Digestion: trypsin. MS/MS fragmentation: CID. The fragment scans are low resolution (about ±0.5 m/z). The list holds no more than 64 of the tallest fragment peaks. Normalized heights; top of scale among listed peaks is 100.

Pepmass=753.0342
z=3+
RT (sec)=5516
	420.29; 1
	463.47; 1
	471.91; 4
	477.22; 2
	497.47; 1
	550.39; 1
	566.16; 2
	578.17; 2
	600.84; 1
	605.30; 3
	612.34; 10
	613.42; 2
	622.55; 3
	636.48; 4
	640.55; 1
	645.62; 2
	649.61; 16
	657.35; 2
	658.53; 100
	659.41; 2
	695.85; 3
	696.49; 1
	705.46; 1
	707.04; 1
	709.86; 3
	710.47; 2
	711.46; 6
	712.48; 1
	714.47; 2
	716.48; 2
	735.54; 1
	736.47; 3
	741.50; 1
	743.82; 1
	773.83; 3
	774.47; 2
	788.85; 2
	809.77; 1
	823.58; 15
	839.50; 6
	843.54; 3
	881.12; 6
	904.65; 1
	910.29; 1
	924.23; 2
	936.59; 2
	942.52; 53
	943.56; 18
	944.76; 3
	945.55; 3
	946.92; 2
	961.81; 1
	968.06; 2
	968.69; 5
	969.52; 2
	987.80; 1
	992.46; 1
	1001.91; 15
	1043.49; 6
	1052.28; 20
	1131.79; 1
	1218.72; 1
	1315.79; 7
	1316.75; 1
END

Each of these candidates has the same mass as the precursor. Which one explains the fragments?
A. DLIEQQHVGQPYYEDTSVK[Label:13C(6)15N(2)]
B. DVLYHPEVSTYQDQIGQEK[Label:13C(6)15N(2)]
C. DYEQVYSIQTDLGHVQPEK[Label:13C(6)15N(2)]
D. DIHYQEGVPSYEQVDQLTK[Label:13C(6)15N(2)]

Candidate D. Matched b and y fragment ions: 1 for A, 6 for B, 4 for C and 25 for D.

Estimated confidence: confident
Labelled peaks:
471.91 → b8++
612.34 → y5
613.42 → y5 iso1
636.48 → b11-H2O++
645.62 → b11++
649.61 → y11-H2O++
658.53 → y11++
709.86 → b12++
711.46 → y6
712.48 → y6 iso1
736.47 → y13++
773.83 → b13++
823.58 → b14++
839.50 → y7
843.54 → b7
881.12 → b15++
942.52 → b8
943.56 → b8 iso1
968.69 → y8
969.52 → y8 iso1
1001.91 → b17++
1052.28 → b18++
1315.79 → y11
1316.75 → y11 iso1